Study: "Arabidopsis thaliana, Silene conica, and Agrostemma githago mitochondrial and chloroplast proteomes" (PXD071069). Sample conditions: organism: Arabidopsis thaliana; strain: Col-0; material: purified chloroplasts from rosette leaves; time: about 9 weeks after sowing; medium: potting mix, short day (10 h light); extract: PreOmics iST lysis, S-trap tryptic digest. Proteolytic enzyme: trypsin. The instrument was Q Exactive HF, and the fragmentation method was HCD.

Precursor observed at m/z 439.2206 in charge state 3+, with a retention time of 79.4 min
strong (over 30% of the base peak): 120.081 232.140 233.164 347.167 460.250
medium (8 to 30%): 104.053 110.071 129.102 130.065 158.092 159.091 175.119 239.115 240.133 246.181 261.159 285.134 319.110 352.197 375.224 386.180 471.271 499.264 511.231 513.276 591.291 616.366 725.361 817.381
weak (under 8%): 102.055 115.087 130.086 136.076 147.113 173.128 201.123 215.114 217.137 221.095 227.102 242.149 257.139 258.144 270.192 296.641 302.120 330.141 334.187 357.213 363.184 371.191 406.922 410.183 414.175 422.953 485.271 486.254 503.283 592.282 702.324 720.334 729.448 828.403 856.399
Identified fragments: y(1) = 175.12, y(2) = 232.14, y(3) = 347.17, y(4) = 460.25, y(5) = 591.29, y(6) = 720.33, y(7) = 817.38, b(3) = 352.20, b(4) = 499.26, b(6) = 725.36, b(6)++ = 363.18, b(7) = 856.40, y(1)-NH3 = 158.09, y(2)-NH3 = 215.11, y(3)-NH3 = 330.14, y(6)-H2O = 702.32, b(3)-H2O = 334.19, a(4) = 471.27, a(7) = 828.40, internal-PE = 227.10, internal-TH = 239.12, internal-HF-CO = 257.14, internal-HF = 285.13, internal-THF = 386.18, internal-HFPE = 511.23, imm(E) = 102.06, imm(M) = 104.05, imm(H) = 110.07, imm(F) = 120.08
First choice: LTHFPEMLDGR (99%)
Modified residues: none | Formula: C58H90N16O17S | Mass error: +0.7 ppm | Share of listed intensity explained: 65% | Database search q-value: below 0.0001 | Precursor neutral mass: 1314.640 Da